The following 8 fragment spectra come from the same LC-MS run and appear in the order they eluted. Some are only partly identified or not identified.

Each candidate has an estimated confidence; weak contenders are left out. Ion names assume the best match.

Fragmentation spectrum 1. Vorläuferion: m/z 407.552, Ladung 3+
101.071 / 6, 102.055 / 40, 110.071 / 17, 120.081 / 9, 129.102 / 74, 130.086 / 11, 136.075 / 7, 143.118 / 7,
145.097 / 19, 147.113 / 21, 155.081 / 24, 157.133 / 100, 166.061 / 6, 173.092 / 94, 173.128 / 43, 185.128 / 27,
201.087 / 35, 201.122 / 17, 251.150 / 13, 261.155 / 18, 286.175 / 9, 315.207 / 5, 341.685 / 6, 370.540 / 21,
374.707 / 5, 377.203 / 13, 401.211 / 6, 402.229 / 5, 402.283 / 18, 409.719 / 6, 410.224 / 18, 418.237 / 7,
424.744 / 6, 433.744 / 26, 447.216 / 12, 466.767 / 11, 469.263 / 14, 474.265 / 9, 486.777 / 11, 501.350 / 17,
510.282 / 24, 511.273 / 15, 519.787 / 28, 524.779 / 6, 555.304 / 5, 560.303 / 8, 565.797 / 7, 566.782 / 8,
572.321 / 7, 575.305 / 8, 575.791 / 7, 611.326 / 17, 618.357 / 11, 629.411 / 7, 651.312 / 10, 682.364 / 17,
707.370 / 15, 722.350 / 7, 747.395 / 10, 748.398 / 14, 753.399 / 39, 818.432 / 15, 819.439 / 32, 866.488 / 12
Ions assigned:
- E immonium, 102.06
- y1-H2O, 129.10
- y1-NH3, 130.09
- y1, 147.11
- a2, 173.09
- b2, 201.09
- b4, 401.21
- y7++, 409.72
- y7++ iso1, 410.22
- y3, 418.24
- y10-NH3++, 565.80
- y5, 618.36
- y6, 747.40
- y6 iso1, 748.40
- y7, 818.43
- y7 iso1, 819.44
Ranked matches:
1. AESLAETVRDK at M+2 (strong)

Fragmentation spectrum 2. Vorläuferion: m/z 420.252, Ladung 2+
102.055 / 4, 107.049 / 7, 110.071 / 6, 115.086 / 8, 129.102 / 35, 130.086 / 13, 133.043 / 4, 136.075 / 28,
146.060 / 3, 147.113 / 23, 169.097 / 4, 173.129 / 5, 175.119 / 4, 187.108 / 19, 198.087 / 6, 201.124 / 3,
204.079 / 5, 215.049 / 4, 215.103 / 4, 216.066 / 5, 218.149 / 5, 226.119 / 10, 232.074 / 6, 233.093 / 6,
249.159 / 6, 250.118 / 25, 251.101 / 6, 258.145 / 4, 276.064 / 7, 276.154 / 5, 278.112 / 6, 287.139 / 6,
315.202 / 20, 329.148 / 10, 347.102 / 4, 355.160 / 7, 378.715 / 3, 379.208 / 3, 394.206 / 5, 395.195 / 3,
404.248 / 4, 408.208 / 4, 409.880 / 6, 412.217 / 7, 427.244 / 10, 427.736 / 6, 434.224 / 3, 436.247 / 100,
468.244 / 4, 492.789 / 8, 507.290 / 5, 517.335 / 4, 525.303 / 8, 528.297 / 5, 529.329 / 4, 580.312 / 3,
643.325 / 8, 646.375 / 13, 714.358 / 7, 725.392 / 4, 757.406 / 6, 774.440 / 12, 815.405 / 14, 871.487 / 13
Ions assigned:
- y1-H2O, 129.10
- y1-NH3, 130.09
- y1, 147.11
- b2, 198.09
- y2-NH3, 201.12
- y2, 218.15
- y3, 315.20
- b4-H2O, 394.21
- b4-NH3, 395.20
- b4, 412.22
- b5-H2O, 507.29
- b5, 525.30
- y5, 529.33
Ranked matches:
1. QS[-18.0106]ITIPAK (moderate)
2. QSIT[-18.0106]IPAK (very weak)
The site of the modification is ambiguous.

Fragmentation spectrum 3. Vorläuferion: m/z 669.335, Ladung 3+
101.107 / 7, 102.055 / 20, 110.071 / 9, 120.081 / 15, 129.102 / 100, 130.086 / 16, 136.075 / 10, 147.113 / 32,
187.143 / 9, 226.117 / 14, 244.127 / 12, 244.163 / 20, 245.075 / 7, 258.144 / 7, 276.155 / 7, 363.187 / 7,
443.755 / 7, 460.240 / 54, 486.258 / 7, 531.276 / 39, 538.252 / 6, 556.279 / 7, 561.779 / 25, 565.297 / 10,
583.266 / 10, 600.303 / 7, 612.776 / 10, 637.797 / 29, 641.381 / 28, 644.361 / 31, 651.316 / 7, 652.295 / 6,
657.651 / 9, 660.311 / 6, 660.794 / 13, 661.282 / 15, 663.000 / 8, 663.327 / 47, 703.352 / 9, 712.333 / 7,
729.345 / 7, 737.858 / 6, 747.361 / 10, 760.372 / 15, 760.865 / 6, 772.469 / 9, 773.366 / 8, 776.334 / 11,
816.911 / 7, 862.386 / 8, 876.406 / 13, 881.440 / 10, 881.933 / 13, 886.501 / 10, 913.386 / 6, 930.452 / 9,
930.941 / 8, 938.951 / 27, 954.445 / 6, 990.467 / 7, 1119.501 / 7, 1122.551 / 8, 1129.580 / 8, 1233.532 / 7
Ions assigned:
- a1, 101.11
- E immonium, 102.06
- F immonium, 120.08
- y1-H2O, 129.10
- y1-NH3, 130.09
- y1, 147.11
- b2-H2O, 226.12
- b2, 244.13
- int(DE), 245.08
- y2-H2O, 258.14
- y2, 276.16
- y3, 363.19
- y8++, 443.76
- y4, 460.24
- b4, 486.26
- y5, 531.28
- y10++, 565.30
- b5-NH3, 583.27
- b5, 600.30
- y6, 644.36
- prec-H2O+++, 663.00
- prec-NH3+++, 663.33
- y12++, 703.35
- b6-H2O, 729.35
- b12++, 737.86
- b6, 747.36
- y13++, 760.37
- y7, 772.47
- b13++, 773.37
- y14++, 816.91
- b7, 876.41
- y15++, 881.44
- y8, 886.50
- y16-NH3++, 930.45
- y16++, 938.95
- b8, 990.47
- b9, 1119.50
- y10, 1129.58
- b10, 1233.53
Ranked matches:
1. KDELNFENENKIAPSEK at M+1 (very strong)

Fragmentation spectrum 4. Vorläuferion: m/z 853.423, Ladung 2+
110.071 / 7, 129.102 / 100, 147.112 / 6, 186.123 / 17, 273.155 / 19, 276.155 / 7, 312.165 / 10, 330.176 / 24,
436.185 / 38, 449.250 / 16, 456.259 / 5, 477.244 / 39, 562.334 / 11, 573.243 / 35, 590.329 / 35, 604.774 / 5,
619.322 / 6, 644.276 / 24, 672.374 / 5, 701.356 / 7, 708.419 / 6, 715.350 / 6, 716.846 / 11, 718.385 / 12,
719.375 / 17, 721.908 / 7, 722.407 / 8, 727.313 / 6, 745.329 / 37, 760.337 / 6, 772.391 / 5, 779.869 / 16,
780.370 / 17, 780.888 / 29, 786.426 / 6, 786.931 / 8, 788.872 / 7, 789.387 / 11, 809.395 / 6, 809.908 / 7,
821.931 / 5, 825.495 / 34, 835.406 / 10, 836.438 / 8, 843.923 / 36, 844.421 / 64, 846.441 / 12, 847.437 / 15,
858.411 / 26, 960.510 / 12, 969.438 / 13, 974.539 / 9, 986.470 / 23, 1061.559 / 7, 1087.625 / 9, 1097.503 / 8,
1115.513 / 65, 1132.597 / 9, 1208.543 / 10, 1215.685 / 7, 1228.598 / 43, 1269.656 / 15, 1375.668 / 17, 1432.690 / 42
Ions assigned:
- H immonium, 110.07
- y1-H2O, 129.10
- y1, 147.11
- int(GK), 186.12
- b3, 273.16
- y2, 276.16
- b4-H2O, 312.17
- b4, 330.18
- y3, 436.19
- a5, 449.25
- b5, 477.24
- a6, 562.33
- y4, 573.24
- b6, 590.33
- y5, 644.28
- b7-H2O, 701.36
- b13++, 715.35
- y12++, 716.85
- b7, 719.38
- y6-H2O, 727.31
- y6, 745.33
- b14++, 779.87
- b14++ iso1, 780.37
- y13++, 780.89
- prec-H2O++, 843.92
- prec-H2O++ iso1, 844.42
- b8, 847.44
- y7, 858.41
- b9, 960.51
- y8-NH3, 969.44
- y8, 986.47
- b10, 1061.56
- y9-H2O, 1097.50
- y9, 1115.51
- b11, 1132.60
- y10, 1228.60
- b12, 1269.66
- y11, 1375.67
- y12, 1432.69
Ranked matches:
1. SGKGFIEQLTAHC[+57.0215]EK at M+1 (very strong)

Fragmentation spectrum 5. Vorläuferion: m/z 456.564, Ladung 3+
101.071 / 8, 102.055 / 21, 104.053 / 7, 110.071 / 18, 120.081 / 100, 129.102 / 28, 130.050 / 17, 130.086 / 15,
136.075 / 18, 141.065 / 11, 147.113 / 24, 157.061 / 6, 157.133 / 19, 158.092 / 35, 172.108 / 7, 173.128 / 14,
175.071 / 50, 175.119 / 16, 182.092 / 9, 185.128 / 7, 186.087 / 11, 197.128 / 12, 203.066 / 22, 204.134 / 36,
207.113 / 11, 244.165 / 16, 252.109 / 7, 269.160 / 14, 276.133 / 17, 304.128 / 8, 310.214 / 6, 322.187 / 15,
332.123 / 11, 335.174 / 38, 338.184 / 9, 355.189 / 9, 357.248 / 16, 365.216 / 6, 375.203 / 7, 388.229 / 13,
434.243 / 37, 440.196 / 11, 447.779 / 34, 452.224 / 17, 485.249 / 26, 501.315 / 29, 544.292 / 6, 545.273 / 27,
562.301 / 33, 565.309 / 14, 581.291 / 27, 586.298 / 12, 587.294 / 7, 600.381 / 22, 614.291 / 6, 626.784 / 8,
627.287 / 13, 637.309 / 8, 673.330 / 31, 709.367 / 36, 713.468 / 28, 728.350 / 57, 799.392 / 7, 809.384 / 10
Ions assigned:
- E immonium, 102.06
- H immonium, 110.07
- F immonium, 120.08
- Y immonium, 136.08
- y1-NH3, 158.09
- a2, 173.13
- y1, 175.12
- y2, 322.19
- b3, 338.18
- b4, 452.22
- y3, 485.25
- b5, 565.31
- y4, 586.30
- y5, 673.33
Ranked matches:
1. SIHNLESTYFR at M+1 (very strong)

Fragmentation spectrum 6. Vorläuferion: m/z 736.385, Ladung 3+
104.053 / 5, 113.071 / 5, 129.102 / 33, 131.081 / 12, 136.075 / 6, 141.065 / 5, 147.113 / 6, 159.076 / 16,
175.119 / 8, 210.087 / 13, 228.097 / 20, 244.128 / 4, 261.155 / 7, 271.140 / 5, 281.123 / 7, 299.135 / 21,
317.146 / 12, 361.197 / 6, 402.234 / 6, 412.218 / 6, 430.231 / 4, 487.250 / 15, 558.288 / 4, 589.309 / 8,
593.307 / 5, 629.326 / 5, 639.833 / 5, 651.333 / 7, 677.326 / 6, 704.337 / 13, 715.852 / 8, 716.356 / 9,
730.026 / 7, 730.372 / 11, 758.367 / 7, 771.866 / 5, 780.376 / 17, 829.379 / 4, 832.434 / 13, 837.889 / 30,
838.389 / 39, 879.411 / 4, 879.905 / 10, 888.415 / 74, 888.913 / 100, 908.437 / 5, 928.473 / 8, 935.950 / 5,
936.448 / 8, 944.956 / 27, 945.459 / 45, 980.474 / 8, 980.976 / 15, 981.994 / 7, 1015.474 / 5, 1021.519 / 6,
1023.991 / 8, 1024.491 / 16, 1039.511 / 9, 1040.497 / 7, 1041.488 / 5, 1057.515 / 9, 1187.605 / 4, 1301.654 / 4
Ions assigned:
- y1-H2O, 129.10
- y2++, 131.08
- Y immonium, 136.08
- y1, 147.11
- b2, 244.13
- y2, 261.16
- y4, 487.25
- y5, 558.29
- y11++, 593.31
- y6, 629.33
- b11++, 639.83
- prec-NH3+++, 730.37
- y7, 758.37
- b8, 908.44
- y9, 928.47
- y18++, 981.99
- b9, 1021.52
- y19++, 1039.51
- y10-NH3, 1040.50
- y10, 1057.52
Ranked matches:
1. KDSEYLATLKEGIEAAPENK at M+1 (very strong)

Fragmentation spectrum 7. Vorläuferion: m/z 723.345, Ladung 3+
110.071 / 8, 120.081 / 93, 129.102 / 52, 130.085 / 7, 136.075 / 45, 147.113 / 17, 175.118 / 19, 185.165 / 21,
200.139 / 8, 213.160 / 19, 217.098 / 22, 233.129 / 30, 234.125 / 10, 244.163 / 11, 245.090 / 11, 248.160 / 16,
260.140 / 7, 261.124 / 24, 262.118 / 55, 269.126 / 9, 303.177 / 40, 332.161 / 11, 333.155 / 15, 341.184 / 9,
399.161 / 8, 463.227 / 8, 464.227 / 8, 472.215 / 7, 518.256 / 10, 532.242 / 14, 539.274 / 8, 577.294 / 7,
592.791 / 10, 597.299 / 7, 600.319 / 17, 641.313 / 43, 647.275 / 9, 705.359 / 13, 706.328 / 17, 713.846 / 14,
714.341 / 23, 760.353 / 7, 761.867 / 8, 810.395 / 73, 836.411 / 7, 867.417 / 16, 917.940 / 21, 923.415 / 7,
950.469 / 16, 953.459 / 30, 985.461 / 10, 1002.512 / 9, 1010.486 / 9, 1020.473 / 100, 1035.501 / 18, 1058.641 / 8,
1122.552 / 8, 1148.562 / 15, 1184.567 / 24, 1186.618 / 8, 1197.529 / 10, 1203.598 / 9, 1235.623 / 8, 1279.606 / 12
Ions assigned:
- F immonium, 120.08
- Y immonium, 136.08
- y1, 175.12
- int(PY-CO), 233.13
- a2, 234.13
- b2-NH3, 245.09
- int(MK), 260.14
- int(PY), 261.12
- b2, 262.12
- int(NPG), 269.13
- y2, 303.18
- b3, 333.16
- int(PGSV), 341.18
- y4, 532.24
- int(PGSVMK), 600.32
- y5, 647.28
- y6, 760.35
- y13++, 761.87
- y14++, 810.40
- y15++, 867.42
- y16++, 917.94
- y7, 923.42
- y17++, 953.46
- y18++, 1010.49
- y8, 1020.47
- y9, 1148.56
- y10, 1279.61
Ranked matches:
1. FNATNPGSVMKPYIDNDQR at M+1 (very strong)

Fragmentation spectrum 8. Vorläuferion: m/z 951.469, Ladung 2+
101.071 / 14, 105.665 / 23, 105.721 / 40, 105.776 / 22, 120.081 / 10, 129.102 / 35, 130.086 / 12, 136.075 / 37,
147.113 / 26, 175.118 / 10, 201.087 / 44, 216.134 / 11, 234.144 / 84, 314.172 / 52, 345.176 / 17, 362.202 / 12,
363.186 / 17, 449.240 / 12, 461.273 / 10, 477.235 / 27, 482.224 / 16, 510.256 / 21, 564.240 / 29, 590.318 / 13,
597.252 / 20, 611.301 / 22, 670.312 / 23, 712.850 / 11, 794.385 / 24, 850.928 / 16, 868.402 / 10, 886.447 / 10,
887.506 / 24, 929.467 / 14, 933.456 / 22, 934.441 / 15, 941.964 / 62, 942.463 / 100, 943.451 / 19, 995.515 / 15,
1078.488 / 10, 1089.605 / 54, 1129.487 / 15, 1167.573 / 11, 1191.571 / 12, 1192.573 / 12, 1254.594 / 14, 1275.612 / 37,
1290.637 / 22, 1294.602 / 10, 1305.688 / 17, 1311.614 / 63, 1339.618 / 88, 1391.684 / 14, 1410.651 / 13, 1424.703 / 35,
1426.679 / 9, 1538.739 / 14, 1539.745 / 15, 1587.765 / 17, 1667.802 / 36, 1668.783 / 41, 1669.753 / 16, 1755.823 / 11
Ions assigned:
- F immonium, 120.08
- y1-H2O, 129.10
- y1-NH3, 130.09
- Y immonium, 136.08
- y1, 147.11
- b2, 201.09
- y2-H2O, 216.13
- y2, 234.14
- b3, 314.17
- y3-H2O, 345.18
- y3, 363.19
- a4, 449.24
- int(ALYL), 461.27
- b4, 477.24
- y4, 510.26
- b5, 590.32
- y5, 611.30
- y13++, 712.85
- y14++, 794.39
- y15++, 850.93
- y16++, 886.45
- prec-H2O++, 941.96
- prec-NH3++, 942.46
- y8, 995.52
- y10, 1167.57
- b11, 1191.57
- b11 iso1, 1192.57
- y11, 1254.59
- b12, 1290.64
- y12-NH3, 1294.60
- y12, 1311.61
- b13, 1391.68
- y13, 1424.70
- b14, 1538.74
- b14 iso1, 1539.75
- y14, 1587.77
- b15, 1667.80
Ranked matches:
1. EALYLGSGDREVTFESK at M+1 (very strong)

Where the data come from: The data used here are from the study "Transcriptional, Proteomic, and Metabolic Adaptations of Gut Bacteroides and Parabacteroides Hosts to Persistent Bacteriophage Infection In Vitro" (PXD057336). Digestion of the proteins employed trypsin. Note that the data were acquired on Orbitrap Exploris 480 with HCD fragmentation.